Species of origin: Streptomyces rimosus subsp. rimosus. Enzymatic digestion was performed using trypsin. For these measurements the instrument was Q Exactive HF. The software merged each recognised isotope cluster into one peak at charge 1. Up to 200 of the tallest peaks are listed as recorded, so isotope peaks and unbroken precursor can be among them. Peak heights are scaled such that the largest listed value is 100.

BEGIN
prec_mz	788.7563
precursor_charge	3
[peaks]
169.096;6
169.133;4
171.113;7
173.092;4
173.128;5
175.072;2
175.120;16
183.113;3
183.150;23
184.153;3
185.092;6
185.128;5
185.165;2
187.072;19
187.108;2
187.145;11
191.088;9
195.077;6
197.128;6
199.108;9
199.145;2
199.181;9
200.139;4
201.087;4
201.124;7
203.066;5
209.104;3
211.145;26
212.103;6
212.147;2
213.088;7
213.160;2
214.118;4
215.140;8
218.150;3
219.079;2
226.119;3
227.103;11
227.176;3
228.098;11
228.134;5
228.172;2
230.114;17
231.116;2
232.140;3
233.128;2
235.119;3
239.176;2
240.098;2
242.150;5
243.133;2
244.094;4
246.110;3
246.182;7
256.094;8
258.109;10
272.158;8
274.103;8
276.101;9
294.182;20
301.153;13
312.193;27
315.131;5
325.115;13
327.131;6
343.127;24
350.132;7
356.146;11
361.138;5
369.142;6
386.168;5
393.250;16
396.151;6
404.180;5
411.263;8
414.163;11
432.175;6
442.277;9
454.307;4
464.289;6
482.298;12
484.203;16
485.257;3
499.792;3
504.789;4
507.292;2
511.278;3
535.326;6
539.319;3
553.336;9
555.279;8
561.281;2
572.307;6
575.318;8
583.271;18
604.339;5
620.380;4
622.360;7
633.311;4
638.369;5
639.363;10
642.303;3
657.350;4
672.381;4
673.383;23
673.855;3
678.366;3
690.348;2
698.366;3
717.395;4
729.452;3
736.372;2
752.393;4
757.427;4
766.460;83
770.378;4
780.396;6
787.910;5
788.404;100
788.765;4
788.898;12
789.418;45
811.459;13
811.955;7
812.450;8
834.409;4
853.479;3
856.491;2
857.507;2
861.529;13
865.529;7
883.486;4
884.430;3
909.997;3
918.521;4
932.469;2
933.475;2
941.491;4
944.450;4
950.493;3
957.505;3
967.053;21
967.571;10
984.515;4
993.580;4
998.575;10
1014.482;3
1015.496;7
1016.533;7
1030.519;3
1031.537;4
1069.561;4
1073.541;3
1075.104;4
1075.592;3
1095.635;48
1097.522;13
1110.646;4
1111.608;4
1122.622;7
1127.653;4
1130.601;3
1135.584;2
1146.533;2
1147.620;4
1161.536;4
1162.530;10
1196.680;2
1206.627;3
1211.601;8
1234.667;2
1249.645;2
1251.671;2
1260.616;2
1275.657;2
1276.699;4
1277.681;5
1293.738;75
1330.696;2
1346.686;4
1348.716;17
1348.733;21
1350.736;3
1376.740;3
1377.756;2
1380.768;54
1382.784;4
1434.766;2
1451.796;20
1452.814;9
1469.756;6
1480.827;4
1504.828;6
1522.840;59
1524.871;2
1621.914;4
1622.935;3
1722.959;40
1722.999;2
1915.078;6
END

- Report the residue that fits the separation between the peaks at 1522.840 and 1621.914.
  The step is 99.074; valine (V) has residue mass 99.068 and matches it.

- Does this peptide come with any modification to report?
  None to report.

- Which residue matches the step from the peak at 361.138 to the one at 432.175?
  Between the peaks lies a gap of 71.037, matching alanine (A), for which the residue mass is 71.037.

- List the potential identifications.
  ADSSAPLTVAASPTPHGAILNFVK (confidence 99%)

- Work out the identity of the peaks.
  187.072 (b2); 197.128 (y3^2); 212.103 (int(AAS-H2O)); 228.172 (y2-H2O); 230.114 (int(AAS)); 231.116 (int(AAS) isotope); 242.150 (int(VAA)); 246.110 (a3); 246.182 (y2); 256.094 (b3-H2O); 274.103 (b3); 294.182 (int(PLT-H2O)); 312.193 (int(PLT)); 343.127 (b4-H2O); 361.138 (b4); 393.250 (y3); 404.180 (a5); 411.263 (int(PLTV)); 414.163 (b5-H2O); 432.175 (b5); 482.298 (int(PLTVA)); 499.792 (y9^2); 507.292 (y4); 553.336 (int(PLTVAA)); 561.281 (int(PTPHGA)); 620.380 (y5); 638.369 (y12-H2O^2); 642.303 (b7); 717.395 (y14-H2O^2); 811.459 (y16^2); 811.955 (y16^2 isotope); 812.450 (y16^2 2nd isotope); 853.479 (y17-NH3^2); 861.529 (y8); 918.521 (y18^2); 967.053 (y19^2); 984.515 (b11); 993.580 (y20-H2O^2); 998.575 (y9); 1095.635 (y10); 1196.680 (y11); 1276.699 (y12-NH3); 1293.738 (y12); 1380.768 (y13); 1434.766 (y14-NH3); 1451.796 (y14); 1504.828 (y15-H2O); 1522.840 (y15); 1621.914 (y16); 1722.959 (y17); 1915.078 (y19-H2O)

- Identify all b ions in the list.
  b2, b3, b4, b5, b7 and b11.